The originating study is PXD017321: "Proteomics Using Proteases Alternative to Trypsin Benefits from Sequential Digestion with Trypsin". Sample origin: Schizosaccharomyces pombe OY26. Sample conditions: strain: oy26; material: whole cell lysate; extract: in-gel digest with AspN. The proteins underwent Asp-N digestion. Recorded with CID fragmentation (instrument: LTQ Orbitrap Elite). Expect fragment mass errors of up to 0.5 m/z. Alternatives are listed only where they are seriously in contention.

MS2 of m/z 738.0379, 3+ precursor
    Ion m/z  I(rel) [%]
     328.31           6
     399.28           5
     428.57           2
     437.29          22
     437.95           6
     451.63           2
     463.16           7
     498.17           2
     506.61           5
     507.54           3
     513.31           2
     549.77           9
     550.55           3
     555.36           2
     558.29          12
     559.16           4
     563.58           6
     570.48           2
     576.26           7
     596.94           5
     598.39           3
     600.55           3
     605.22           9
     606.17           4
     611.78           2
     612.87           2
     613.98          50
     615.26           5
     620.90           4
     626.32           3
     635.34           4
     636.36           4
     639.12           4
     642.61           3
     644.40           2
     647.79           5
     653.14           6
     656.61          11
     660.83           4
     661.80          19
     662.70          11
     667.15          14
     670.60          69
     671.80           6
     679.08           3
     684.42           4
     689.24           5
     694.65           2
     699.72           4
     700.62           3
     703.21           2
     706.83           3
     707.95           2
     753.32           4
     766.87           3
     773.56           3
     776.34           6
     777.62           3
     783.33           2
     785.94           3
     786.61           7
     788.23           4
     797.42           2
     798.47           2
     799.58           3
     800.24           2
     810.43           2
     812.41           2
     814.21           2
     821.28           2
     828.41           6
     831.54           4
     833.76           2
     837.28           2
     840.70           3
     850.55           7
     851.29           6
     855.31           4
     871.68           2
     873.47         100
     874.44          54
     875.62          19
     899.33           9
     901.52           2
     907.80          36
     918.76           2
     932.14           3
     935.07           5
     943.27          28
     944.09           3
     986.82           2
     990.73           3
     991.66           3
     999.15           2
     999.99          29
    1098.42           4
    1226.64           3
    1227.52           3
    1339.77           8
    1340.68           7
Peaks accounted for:
399.28	b4
437.29	y8^2
463.16	y4
513.31	b5
549.77	b10^2
558.29	y5-H2O or y10^2
576.26	y5
613.98	b11^2
661.80	b12-NH3^2 or b12-H2O^2
670.60	b12^2
776.34	y7
828.41	b8
873.47	y8
874.44	y8 iso1
907.80	y16^2
943.27	y17^2
999.99	y18^2
1098.42	b10
1226.64	b11
1227.52	b11 iso1
1339.77	b12
1340.68	b12 iso1
Rank 1: DVLANEEGNRQIPSILSYHG
Probability: 99%
PTMs: none
Precursor mass error: -0.1 ppm
Bond coverage: 11 of 19
Precursor neutral mass: 2211.092 Da